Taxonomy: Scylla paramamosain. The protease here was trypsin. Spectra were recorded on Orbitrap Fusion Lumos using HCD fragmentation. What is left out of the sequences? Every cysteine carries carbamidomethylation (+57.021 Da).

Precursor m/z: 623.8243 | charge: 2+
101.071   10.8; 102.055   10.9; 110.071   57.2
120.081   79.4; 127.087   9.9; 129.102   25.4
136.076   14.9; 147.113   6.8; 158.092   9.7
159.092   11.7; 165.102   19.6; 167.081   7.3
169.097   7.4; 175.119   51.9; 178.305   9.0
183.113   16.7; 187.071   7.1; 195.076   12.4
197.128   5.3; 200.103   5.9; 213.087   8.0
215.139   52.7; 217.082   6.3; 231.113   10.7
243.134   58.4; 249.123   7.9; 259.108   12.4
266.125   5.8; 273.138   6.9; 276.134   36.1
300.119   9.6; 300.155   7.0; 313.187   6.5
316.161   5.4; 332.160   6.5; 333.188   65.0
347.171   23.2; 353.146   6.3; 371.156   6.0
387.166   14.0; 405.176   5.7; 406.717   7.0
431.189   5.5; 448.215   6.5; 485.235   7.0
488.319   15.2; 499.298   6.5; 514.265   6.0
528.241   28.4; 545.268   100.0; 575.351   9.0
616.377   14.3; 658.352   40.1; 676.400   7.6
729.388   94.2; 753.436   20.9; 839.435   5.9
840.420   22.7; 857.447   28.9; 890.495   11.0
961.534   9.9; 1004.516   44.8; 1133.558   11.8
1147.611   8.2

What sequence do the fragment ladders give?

Charge 2+ and m/z 623.8243 put the neutral mass of the precursor at 1245.634 Da.

y ladder as read from the C-terminus, with water plus a proton (19.018) as the base:
y1 175.119: +156.101 = R
y3 333.188: +158.069 = perhaps A + S, or G + T (order unknown)
y4 448.215: +115.027 = D
y5 545.268: +97.053 = P
y6 658.352: +113.084 = L/I
y7 729.388: +71.036 = A
y8 857.447: +128.059 = Q
y9 1004.516: +147.069 = F
y10 1133.558: +129.042 = E
Going from the last y ion to the whole peptide (MH+): 113.08 = L/I

What the steps support is LEFQALPD(158.069 Da)R; they leave the rest open. Each L may be isoleucine.

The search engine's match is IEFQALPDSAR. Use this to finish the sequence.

Gap 158.069 -> SA (158.069)
Total: 1245.635 Da calculated, 1245.634 Da from the precursor.

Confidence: 99%
Annotated peaks:
mz,ion
101.07,Imm-Q
102.06,Imm-E
120.08,Imm-F
158.09,y1-NH3
175.12,y1
200.10,int(QA)
213.09,int(PD)
215.14,a2
243.13,b2
273.14,y5 2+
276.13,int(FQ)
300.12,int(PDS)
313.19,int(QAL)
316.16,y3-NH3
333.19,y3
347.17,int(FQA)
371.16,int(PDSA)
387.17,int(EFQ-H2O)
405.18,int(EFQ)
431.19,y4-NH3
448.22,y4
528.24,y5-NH3
545.27,y5
658.35,y6
729.39,y7
839.44,y8-H2O
840.42,y8-NH3
857.45,y8
1004.52,y9
1133.56,y10
Probable second peptide in the scan: KGELFFWAHHQLTVR/3 at m/z 623.67, with y4 488.32, y5 616.38, y6 753.44, y7 890.50, y8 961.53, y9 1147.61